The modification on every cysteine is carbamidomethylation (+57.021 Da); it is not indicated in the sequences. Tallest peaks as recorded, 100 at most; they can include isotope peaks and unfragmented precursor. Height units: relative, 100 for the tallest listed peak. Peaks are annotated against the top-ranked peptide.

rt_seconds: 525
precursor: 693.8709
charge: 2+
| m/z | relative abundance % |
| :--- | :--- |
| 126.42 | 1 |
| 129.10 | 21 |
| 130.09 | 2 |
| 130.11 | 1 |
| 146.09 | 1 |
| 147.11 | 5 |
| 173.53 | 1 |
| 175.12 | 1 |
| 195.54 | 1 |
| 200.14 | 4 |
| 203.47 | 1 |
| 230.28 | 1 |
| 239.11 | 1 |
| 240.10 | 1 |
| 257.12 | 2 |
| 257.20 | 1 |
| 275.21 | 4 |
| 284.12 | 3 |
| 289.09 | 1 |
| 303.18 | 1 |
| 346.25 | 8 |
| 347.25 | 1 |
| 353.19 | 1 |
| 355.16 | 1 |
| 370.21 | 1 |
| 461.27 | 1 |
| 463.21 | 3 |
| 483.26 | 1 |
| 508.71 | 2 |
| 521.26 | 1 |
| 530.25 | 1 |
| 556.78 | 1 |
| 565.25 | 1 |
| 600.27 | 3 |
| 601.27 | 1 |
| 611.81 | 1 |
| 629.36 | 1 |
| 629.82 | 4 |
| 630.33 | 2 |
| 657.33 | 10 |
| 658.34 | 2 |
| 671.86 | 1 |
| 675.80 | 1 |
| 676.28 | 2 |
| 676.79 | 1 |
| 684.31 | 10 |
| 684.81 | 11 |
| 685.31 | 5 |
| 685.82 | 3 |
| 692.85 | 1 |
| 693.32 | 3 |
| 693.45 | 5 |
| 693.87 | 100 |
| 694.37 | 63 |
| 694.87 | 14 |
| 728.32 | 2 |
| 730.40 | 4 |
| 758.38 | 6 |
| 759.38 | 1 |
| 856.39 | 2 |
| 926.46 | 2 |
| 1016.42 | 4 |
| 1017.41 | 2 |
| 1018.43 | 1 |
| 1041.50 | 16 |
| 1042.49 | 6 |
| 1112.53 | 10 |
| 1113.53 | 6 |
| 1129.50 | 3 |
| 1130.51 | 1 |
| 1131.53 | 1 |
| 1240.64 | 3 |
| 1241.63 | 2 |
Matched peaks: 147.11: y1 | 275.21: y2 | 346.25: y3 | 461.27: y4 | 629.36: y6 | 730.40: y7 | 657.33: b6 | 758.38: b7 | 926.46: b9 | 1041.50: b10 | 521.26: b10++ | 1112.53: b11 | 556.78: b11++ | 1240.64: b12 | 129.10: y1-H2O | 130.09: y1-NH3 | 257.20: y2-H2O | 611.81: b12-H2O++ | 693.87: parent++ | 200.14: internal-AK | 284.12: internal-PAD | 355.16: internal-PADA | 483.26: internal-PADAK | 130.11: y1-H2O isotope | 347.25: y3 isotope | 658.34: b6 isotope | 694.37: parent++ isotope | 694.87: parent++ 2nd isotope | 759.38: b7 isotope | 1042.49: b10 isotope | 1113.53: b11 isotope
Shortlist:
1) VRTNADTPADAKK | 98%
Mods: none; Molecular formula: C57H99N19O21; Mass error: +0.7 ppm; Explained intensity: 77%; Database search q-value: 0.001; Order taken from the database: V1-D6, P8-A9

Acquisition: enzyme=trypsin.